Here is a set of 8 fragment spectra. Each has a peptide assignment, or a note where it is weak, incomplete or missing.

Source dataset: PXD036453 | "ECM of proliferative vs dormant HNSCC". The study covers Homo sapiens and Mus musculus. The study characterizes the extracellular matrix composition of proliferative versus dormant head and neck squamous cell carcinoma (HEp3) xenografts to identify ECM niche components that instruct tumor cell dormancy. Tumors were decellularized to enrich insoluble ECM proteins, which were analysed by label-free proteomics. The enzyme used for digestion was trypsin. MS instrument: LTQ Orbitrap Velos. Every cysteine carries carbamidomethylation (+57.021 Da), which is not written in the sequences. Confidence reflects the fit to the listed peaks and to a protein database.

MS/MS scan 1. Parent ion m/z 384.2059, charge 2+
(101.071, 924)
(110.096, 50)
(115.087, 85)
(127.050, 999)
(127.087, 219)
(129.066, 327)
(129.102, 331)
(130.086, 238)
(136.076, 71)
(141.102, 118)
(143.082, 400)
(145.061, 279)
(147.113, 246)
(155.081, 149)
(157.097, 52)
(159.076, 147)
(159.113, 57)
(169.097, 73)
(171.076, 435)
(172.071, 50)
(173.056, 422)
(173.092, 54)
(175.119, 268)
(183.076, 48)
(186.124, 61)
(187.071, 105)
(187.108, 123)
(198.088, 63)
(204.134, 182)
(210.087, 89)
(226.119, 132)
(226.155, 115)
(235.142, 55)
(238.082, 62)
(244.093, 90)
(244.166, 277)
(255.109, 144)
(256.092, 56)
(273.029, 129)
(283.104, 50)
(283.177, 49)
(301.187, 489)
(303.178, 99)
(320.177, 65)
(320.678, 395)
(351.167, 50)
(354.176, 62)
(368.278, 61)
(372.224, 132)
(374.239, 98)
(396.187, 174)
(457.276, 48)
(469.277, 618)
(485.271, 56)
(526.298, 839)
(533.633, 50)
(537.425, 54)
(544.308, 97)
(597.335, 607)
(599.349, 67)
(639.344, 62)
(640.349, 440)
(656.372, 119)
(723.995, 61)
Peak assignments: y1 +K at 147.113, y2 +P at 244.166, y3 +G at 301.187, y4 +A at 372.224, y5 +P at 469.277, y5++ at 235.142, y6 +G at 526.298, y7 +P(+15.99) at 639.344, y7++ at 320.177, b2 +GA at 129.066, b5 +P(+15.99)GP at 396.187, y1-H2O at 129.102, y1-NH3 at 130.086, y2-H2O at 226.155, y3-H2O at 283.177, a2 at 101.071, internal GPA at 226.119
Proposed peptides:
* GAP(+15.99)GPAGPK 0.65
* GSPGPAGPK 0.05

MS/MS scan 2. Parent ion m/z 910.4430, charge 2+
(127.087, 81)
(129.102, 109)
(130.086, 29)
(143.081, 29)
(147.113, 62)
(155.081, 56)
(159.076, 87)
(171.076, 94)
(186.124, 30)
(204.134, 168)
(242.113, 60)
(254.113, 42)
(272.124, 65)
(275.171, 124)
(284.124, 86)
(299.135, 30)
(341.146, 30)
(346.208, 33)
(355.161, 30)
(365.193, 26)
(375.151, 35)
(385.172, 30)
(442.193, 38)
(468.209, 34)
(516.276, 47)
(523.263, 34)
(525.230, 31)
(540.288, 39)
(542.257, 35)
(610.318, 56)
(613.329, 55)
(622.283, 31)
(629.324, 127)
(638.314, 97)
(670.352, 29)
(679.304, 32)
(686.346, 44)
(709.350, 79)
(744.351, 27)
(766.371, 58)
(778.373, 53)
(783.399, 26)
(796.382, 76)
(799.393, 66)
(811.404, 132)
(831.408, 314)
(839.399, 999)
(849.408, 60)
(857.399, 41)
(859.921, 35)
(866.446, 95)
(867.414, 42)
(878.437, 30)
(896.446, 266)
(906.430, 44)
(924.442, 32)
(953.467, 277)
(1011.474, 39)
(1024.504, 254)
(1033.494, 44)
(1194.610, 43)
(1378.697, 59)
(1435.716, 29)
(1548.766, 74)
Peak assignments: y1 +K at 147.113, y2 +G at 204.134, y3 +A at 275.171, y4 +A at 346.208, y6 +P(+15.99)G at 516.276, y7 +P(+15.99) at 629.324, y8 +G at 686.346, y9 +P(+15.99) at 799.393, y10 +P at 896.446, y11 +G at 953.467, y12 +A at 1024.504, y14 +GI at 1194.610, y16 +PS at 1378.697, y17 +G at 1435.716, y18 +P(+15.99) at 1548.766, y19++ +P(+15.99) at 831.408, y20++ +G at 859.921, b2 +TG at 159.076, b3 +P(+15.99) at 272.124, b4 +P(+15.99) at 385.172, b5 +G at 442.193, b9 at 796.382, b10 +A at 867.414, b11 +G at 924.442, y1-H2O at 129.102, y1-NH3 at 130.086, y2-H2O at 186.124, y17-H2O++ at 709.350, y18-NH3++ at 766.371, b3-H2O at 254.113, b9-H2O at 778.373, b10-H2O at 849.408, b11-H2O at 906.430, internal GP-CO at 127.087, internal AA at 143.081, internal GP at 155.081, internal GP(+15.99) at 171.076, internal GPS at 242.113, internal GP(+15.99)P(+15.99) at 284.124, internal GPSG at 299.135, internal GP(+15.99)P(+15.99)G at 341.146, internal P(+15.99)GPS at 355.161, internal P(+15.99)P(+15.99)GPS at 468.209, internal P(+15.99)P(+15.99)GPSG at 525.230
Proposed peptides:
* TGP(+15.99)P(+15.99)GPSGIAGPP(+15.99)GP(+15.99)P(+15.99)GAAGK 0.50
* TGP(+15.99)P(+15.99)GPSGIAGP(+15.99)P(+15.99)GPP(+15.99)GAAGK 0.20
The doubt is over which residue is modified.

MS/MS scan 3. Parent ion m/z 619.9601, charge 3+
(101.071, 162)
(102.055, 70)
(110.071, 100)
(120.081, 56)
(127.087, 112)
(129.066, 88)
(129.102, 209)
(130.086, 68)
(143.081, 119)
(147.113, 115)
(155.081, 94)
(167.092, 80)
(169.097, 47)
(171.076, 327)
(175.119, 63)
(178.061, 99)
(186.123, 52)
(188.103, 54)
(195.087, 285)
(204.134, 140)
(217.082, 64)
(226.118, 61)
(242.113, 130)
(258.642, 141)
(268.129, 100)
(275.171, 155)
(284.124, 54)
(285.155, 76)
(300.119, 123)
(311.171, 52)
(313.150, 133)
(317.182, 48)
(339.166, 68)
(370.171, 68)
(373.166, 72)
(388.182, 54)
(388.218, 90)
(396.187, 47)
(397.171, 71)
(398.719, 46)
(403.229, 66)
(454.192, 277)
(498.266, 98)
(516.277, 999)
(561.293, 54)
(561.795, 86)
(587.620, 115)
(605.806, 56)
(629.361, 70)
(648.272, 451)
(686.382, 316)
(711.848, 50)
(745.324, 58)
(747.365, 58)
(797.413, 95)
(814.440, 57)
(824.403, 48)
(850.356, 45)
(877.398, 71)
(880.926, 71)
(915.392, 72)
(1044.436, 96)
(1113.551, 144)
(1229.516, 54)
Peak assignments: y1 +K at 147.113, y2 +G at 204.134, y3 +A at 275.171, y5 +GA at 403.229, y6 +P(+15.99) at 516.277, y6++ at 258.642, y7 +L at 629.361, y8 +G at 686.382, y9 +Q at 814.440, y12 +P(+15.99)GE at 1113.551, y13++ +P at 605.806, y16++ +P(+15.99)P(+15.99)G at 747.365, b2 +GH at 195.087, b7 at 648.272, b8 +P at 745.324, b8++ at 373.166, b10 +P(+15.99)G at 915.392, b11 +E at 1044.436, b13 +QG at 1229.516, y1-H2O at 129.102, y1-NH3 at 130.086, y2-H2O at 186.123, y9-NH3 at 797.413, a2 at 167.092, internal GP-CO at 127.087, internal GA at 129.066, internal AA at 143.081, internal GP at 155.081, internal P(+15.99)G at 171.076, internal P(+15.99)GA at 242.113, internal P(+15.99)GP at 268.129, internal P(+15.99)GP(+15.99) at 284.124, internal P(+15.99)GE at 300.119, internal P(+15.99)GAA at 313.150, internal P(+15.99)GAAG at 370.171, internal P(+15.99)GP(+15.99)P(+15.99) at 397.171, internal P(+15.99)GP(+15.99)P(+15.99)G at 454.192, imm(Q) at 101.071, imm(E) at 102.055, imm(H) at 110.071
Proposed peptides:
* GHP(+15.99)GP(+15.99)P(+15.99)GPP(+15.99)GEQGLP(+15.99)GAAGK 0.70

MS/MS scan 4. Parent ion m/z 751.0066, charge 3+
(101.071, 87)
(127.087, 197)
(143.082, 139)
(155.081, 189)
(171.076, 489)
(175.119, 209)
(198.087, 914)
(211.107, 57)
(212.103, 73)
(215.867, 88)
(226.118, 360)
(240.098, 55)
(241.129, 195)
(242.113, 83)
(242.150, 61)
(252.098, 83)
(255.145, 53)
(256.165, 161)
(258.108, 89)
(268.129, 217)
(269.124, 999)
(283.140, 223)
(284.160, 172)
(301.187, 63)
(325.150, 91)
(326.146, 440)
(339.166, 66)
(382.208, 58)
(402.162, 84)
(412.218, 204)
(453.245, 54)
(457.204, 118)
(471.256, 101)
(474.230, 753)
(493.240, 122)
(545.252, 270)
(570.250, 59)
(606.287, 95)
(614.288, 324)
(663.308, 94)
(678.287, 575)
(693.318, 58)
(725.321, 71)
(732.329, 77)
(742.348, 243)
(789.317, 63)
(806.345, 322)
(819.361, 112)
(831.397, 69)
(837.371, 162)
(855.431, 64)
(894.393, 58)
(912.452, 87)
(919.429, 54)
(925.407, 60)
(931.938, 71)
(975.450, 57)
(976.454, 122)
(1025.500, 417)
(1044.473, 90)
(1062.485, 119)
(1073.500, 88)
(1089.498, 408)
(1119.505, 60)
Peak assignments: y1 +R at 175.119, y4 +P(+15.99)GE at 474.230, y6 +GM(+15.99) at 678.287, y7 +Q at 806.345, y8 +L at 919.429, y9 +G at 976.454, y10 +P(+15.99) at 1089.498, y10++ at 545.252, y4-NH3 at 457.204, y6-CH4SO at 614.288, y7-CH4SO at 742.348, y7-NH3 at 789.317, y8-CH4SO at 855.431, y9-CH4SO at 912.452, y10-CH4SO at 1025.500, a2 at 101.071, internal AGP(+15.99) at 242.113, internal GPP(+15.99) at 268.129, internal QGP at 283.140, internal P(+15.99)GL at 284.160, internal GPP(+15.99)G at 325.150, internal PP(+15.99)GA at 339.166, internal P(+15.99)GLQ at 412.218
Proposed peptides:
* GAAGP(+15.99)DGPP(+15.99)GAQGPP(+15.99)GLQGM(+15.99)P(+15.99)GER 0.10
* GAAGPDGP(+15.99)P(+15.99)GAQGPP(+15.99)GLQGM(+15.99)P(+15.99)GER 0.10
* GAAGPDGPP(+15.99)GAQGP(+15.99)P(+15.99)GLQGM(+15.99)P(+15.99)GER 0.10
The doubt is over which residue is modified.

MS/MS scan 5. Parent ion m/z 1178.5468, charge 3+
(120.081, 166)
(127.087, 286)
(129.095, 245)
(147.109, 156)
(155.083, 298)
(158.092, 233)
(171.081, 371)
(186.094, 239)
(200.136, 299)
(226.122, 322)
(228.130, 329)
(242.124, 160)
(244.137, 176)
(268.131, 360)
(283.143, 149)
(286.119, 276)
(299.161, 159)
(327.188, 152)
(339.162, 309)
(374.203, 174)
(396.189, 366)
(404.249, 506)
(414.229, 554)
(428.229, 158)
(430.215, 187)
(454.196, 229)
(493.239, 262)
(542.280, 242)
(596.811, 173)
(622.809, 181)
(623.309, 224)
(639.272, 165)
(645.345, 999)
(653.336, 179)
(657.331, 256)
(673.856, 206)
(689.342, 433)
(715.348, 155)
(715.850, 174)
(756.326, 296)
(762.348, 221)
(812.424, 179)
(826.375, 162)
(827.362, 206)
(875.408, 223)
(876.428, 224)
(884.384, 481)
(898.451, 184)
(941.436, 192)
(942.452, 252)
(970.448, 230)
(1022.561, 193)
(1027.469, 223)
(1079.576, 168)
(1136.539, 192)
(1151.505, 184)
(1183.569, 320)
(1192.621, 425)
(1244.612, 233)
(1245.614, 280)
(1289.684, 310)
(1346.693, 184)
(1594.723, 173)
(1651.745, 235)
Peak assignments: y4 at 404.249, y7 +P(+15.99)GD at 689.342, y9 +GE at 875.408, y13 at 1244.612, y13++ at 622.809, y15++ +GQ at 715.348, y21++ at 970.448, b8 at 756.326, b9 +A at 827.362, b10 +G at 884.384, b13 +PP(+15.99)G at 1151.505, b17++ at 762.348, b18 +A at 1594.723, b19 +G at 1651.745, b19++ at 826.375, internal GPP(+15.99) at 268.131, internal P(+15.99)GPAG at 396.189, internal PP(+15.99)GAD at 454.196, internal PP(+15.99)GPAG at 493.239, imm(F) at 120.081, y13++ M+1 at 623.309, y15++ M+1 at 715.850, y13 M+1 at 1245.614
Proposed peptides:
* GAP(+15.99)GDRGEAGPP(+15.99)GPAGFAGPP(+15.99)GADGQP(+15.99)GAKGEP(+15.99)GDTGVK 0.35

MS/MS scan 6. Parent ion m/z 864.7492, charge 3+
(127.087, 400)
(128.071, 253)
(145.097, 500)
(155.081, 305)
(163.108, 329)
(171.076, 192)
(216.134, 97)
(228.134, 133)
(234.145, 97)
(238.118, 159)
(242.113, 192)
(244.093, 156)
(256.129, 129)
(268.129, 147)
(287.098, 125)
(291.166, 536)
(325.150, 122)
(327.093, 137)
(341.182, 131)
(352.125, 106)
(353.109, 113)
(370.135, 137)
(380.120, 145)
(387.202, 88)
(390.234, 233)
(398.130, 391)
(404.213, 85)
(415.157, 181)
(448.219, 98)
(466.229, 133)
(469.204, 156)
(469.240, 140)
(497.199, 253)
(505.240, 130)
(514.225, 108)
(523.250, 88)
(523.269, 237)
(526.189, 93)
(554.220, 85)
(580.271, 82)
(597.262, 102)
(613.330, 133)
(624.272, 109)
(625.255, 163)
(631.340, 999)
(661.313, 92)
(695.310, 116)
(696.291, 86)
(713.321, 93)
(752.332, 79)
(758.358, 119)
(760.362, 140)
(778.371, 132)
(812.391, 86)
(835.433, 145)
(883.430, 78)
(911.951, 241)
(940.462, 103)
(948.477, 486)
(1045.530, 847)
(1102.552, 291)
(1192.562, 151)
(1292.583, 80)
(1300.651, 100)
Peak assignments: nothing assigned
Proposed peptides: no peptide assigned

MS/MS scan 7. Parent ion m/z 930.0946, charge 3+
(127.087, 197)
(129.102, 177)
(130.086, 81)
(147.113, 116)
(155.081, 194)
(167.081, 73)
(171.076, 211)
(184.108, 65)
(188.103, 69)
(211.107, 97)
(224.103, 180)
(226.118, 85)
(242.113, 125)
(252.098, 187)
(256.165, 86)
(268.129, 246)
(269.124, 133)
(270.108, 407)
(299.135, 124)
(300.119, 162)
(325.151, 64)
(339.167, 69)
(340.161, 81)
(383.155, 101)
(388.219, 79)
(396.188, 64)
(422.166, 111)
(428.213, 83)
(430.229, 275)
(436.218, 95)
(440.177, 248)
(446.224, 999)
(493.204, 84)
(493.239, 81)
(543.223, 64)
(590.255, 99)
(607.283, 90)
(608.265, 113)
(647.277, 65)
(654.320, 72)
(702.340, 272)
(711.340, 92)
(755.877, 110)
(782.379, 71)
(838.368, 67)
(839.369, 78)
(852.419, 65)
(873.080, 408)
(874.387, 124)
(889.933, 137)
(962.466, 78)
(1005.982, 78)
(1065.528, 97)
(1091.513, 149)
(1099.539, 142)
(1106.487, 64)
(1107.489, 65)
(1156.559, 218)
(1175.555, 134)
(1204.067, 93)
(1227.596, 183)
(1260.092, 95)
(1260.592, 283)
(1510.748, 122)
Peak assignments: y1 +K at 147.113, y4 +P(+15.99)GE at 446.224, y7 +AGQ at 702.340, y9 +GD at 874.387, y11 +PK at 1099.539, y12 +G at 1156.559, y13 +A at 1227.596, y16 +P(+15.99)GI at 1510.748, y16++ at 755.877, y19++ +PGN at 889.933, y28++ at 1260.092, b3 +DGP at 270.108, b4 +P(+15.99) at 383.155, b5 +G at 440.177, b7 +PA at 608.265, y1-H2O at 129.102, y1-NH3 at 130.086, y4-H2O at 428.213, b3-H2O at 252.098, b5-H2O at 422.166, b7-H2O at 590.255, b8-H2O at 647.277, a3 at 242.113, internal GP-CO at 127.087, internal GP at 155.081, internal P(+15.99)G at 171.076, internal PP(+15.99) at 211.107, internal GPA at 226.118, internal GPP(+15.99) at 268.129, internal PGN at 269.124, internal GQP(+15.99) at 299.135, internal P(+15.99)GE at 300.119, internal GPP(+15.99)G at 325.151, internal P(+15.99)GPA at 339.167, internal PAGN at 340.161, internal P(+15.99)GPAG at 396.188, internal PP(+15.99)GPA at 436.218, internal PP(+15.99)GPAG at 493.239
Proposed peptides:
* DGPP(+15.99)GPAGNSGSPGNP(+15.99)GIAGPKGDAGQP(+15.99)GEK 0.40

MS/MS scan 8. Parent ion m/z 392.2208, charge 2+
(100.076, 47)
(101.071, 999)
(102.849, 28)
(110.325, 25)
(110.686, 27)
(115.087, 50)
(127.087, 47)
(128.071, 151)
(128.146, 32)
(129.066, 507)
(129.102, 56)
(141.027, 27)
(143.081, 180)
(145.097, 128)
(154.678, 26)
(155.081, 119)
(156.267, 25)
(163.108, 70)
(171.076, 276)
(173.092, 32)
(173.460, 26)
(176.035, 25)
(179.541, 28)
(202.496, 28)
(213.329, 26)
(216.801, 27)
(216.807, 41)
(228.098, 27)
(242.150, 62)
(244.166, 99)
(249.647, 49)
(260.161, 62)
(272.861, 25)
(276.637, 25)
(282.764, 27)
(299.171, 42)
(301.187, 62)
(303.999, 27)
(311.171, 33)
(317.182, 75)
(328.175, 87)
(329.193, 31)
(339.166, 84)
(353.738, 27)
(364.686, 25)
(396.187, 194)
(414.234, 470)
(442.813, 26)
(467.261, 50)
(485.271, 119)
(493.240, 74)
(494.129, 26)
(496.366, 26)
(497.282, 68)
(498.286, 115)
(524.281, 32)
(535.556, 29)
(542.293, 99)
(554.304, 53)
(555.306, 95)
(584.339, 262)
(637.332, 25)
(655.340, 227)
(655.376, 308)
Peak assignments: y2 +P(+15.99)K at 260.161, y3 +G at 317.182, y4 +P at 414.234, y6 +GL at 584.339, y7 +A at 655.376, b2 +GA at 129.066, b6 at 467.261, b7 +G at 524.281, b8 +P(+15.99) at 637.332, y1-H2O at 129.102, y2-H2O at 242.150, y3-H2O at 299.171, a2 at 101.071, internal AA-CO at 115.087, internal PG-CO at 127.087, internal AA at 143.081, internal PG at 155.081, internal GP(+15.99) at 171.076
Proposed peptides:
* GAAGLPGP(+15.99)K 0.55
* GAAGLP(+15.99)GPK 0.15
The doubt is over which residue is modified.